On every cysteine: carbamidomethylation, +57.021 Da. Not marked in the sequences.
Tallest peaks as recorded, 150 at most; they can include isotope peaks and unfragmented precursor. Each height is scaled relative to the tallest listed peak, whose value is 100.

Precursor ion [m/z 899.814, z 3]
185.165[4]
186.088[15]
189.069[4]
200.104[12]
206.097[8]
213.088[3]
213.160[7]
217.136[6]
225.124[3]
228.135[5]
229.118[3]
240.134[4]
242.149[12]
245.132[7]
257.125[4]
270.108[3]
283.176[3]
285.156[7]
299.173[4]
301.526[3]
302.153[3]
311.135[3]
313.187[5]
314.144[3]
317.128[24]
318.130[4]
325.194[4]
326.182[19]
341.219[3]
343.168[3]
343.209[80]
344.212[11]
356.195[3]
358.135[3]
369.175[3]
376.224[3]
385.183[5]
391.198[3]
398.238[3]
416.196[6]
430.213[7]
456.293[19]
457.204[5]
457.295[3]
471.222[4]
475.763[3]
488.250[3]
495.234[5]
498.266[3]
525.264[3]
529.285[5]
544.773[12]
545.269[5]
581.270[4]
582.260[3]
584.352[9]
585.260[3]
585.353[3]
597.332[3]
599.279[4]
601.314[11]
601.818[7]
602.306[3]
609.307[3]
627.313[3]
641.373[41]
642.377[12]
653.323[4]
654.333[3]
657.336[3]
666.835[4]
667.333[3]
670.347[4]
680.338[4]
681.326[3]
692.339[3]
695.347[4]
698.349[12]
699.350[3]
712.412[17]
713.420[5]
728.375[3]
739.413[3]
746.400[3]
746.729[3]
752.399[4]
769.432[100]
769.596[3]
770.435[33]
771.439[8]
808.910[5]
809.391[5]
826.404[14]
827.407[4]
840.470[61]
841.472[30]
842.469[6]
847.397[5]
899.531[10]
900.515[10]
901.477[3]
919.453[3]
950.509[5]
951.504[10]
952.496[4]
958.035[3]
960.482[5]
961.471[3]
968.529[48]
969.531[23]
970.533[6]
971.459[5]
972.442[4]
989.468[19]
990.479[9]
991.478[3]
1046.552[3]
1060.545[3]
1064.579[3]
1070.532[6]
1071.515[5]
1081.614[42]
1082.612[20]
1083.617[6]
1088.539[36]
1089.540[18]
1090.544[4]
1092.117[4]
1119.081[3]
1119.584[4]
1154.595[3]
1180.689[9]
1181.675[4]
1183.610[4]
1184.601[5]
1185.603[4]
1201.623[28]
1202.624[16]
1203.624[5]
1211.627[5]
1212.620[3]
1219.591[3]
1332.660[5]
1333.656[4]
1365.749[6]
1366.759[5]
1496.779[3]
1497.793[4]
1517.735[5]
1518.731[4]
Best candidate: AGIGGDQVQYVIMGQVLQAGAGQIPAR [99%]
Modified residues: none; Share of listed intensity explained: 80%; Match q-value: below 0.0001; Order not shown by the fragments: A1-I3, G14-Q15, P25-R27
Assignments:
769.432,y8
343.209,y3
840.470,y9
968.529,y10
1081.614,y11
641.373,y6
1088.539,b11
770.435,y8 isotope
841.472,y9 isotope
1201.623,b12
317.128,internal-MGQ
969.531,y10 isotope
1082.612,y11 isotope
456.293,y4
326.182,y3-NH3
989.468,b10
1089.540,b11 isotope
712.412,y7
1202.624,b12 isotope
186.088,internal-GQ
826.404,b9
242.149,b3
642.377,y6 isotope
698.349,b8
200.104,internal-QA
344.212,y3 isotope
951.504,y10-NH3
584.352,y5
1180.689,y12
990.479,b10 isotope
771.439,y8 2nd isotope
245.132,internal-IM
285.156,internal-GQV
430.213,internal-IMGQ
213.160,internal-VI
1365.749,y14
970.533,y10 2nd isotope
842.469,y9 2nd isotope
416.196,internal-MGQV
1070.532,b11-H2O
217.136,internal-IM-CO
1083.617,y11 2nd isotope
1071.515,b11-NH3
713.420,y7 isotope
1332.660,b13
1203.624,b12 2nd isotope
1366.759,y14 isotope
1517.735,b15
971.459,b10-H2O
313.187,internal-LQA
1184.601,b12-NH3
228.135,internal-QV
257.125,internal-QAG
827.407,b9 isotope
185.165,internal-VI-CO
1090.544,b11 2nd isotope
581.270,b7-H2O
599.279,b7
1183.610,b12-H2O
189.069,internal-MG
1185.603,b12-NH3 isotope
680.338,b8-H2O
471.222,b6
972.442,b10-NH3
299.173,b4
752.399,y8-NH3
1333.656,b13 isotope
1518.731,b15 isotope
318.130,internal-MGQ isotope
341.219,internal-QVL
961.471,a10
699.350,b8 isotope
457.295,y4 isotope
302.153,internal-IMG
1064.579,y11-NH3
681.326,b8-NH3
358.135,internal-GGDQ
398.238,internal-GQVL
1060.545,a11
314.144,internal-GAGQ
391.198,internal-VQY
356.195,b5
585.353,y5 isotope
991.478,b10 2nd isotope
376.224,internal-YVI

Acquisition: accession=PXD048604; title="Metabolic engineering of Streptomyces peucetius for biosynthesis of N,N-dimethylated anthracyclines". Sample source (organism): Streptomyces peucetius subsp. caesius. Protease used: trypsin. Acquisition details: instrument Q Exactive HF, fragmentation HCD.